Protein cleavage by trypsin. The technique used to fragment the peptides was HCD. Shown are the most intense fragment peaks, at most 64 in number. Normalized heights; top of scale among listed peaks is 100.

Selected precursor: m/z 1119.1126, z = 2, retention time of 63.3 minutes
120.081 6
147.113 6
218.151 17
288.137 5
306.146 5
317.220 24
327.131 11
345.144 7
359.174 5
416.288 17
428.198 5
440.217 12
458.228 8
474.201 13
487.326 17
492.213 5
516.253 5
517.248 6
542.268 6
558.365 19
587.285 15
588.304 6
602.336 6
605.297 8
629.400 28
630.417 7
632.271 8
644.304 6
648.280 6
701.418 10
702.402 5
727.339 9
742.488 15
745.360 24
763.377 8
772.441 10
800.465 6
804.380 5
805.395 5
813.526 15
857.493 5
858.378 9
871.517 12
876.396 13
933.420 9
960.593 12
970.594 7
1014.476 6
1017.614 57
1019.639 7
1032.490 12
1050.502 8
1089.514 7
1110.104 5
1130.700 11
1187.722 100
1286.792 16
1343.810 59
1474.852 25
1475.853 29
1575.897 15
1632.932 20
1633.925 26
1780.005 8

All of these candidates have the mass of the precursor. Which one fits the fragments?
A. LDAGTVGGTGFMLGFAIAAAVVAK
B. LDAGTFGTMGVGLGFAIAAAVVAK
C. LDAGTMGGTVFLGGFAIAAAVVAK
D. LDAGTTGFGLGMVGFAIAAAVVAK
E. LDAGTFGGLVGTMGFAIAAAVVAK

Choice B, LDAGTFGTMGVGLGFAIAAAVVAK. Number of matched b and y ions: 14 for A, 22 for B, 15 for C, 15 for D and 16 for E.

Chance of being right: 99%
Peak assignments: y13 (1187.722) | y15 (1343.810) | y11 (1017.614) | y16 isotope (1475.853) | y7 (629.400) | y18 isotope (1633.925) | y16 (1474.852) | b8-H2O (745.360) | y3 (317.220) | y18 (1632.932) | y6 (558.365) | y5 (487.326) | y2 (218.151) | y4 (416.288) | y14 (1286.792) | y8 (742.488) | y9 (813.526) | y17 (1575.897) | b6-H2O (587.285) | b9-H2O (876.396) | b11-H2O (1032.490) | b5-H2O (440.217) | y10 (960.593) | y12 (1130.700) | b10-H2O (933.420) | b5 (458.228) | y19 (1780.005) | b6 (605.297) | b11 (1050.502) | DAGT internal (345.144) | b12-H2O (1089.514) | y1 (147.113) | imm F (120.081) | b7-H2O (644.304) | MGV internal (288.137) | GTF internal (306.146) | p-H2O^2+ (1110.104)